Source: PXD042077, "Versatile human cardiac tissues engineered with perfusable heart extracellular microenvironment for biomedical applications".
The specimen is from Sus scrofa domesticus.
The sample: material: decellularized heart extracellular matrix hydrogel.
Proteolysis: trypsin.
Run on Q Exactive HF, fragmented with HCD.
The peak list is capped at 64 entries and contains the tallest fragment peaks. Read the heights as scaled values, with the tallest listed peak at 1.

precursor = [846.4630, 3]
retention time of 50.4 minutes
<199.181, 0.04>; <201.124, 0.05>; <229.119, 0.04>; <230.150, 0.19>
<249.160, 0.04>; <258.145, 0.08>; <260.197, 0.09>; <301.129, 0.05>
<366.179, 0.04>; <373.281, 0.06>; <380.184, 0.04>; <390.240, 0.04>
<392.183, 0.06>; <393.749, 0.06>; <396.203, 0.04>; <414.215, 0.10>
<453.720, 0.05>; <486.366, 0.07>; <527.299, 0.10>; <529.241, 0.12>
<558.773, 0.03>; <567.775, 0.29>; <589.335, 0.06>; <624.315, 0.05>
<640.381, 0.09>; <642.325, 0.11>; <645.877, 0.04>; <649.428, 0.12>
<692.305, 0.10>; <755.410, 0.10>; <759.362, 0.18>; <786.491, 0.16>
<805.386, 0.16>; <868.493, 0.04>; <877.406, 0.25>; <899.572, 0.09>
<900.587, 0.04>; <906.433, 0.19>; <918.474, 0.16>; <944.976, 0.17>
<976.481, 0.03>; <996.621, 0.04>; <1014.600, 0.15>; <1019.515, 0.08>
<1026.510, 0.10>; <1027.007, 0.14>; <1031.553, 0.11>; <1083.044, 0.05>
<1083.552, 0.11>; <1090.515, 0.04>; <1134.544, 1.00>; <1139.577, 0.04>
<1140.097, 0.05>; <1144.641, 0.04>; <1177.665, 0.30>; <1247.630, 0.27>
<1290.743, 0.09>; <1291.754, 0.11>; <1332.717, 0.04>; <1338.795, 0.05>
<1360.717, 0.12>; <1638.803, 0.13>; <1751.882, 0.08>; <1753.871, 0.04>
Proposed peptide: (cam)-TVTREDFLDILYDIHYILIK (25%); alternatively TVTRE(cam)DFLDILYDIHYILIK (10%); alternatively TVTRED(cam)FLDILYDIHYILIK (5%); alternatively something unlisted (60%)
The peaks do not settle the modification site.
Precursor neutral mass: 2536.367 Da
Peak identities (first sequence):
201.124,int(VT)
229.119,int(LD)
230.150,a2
258.145,b2
260.197,y2
301.129,int(HY)
366.179,int(DIH)
373.281,y3
380.184,b6^2
390.240,int(ILY)
392.183,int(LYD)
393.749,y6^2
414.215,int(IHY)
453.720,b7^2
486.366,y4
527.299,int(IHYI)
529.241,int(YDIH)
558.773,b9-H2O^2
567.775,b9^2
589.335,y9^2
624.315,b10^2
645.877,y10^2
649.428,y5
759.362,b6
786.491,y6
899.572,y7
906.433,b7
944.976,b15^2
1014.600,y8
1019.515,b8
1026.510,b16^2
1027.007,b16^2+i
1083.044,b17^2
1083.552,b17^2+i
1134.544,b9
1177.665,y9
1247.630,b10
1290.743,y10
1291.754,y10+i
1332.717,a11
1360.717,b11
1638.803,b13
1751.882,b14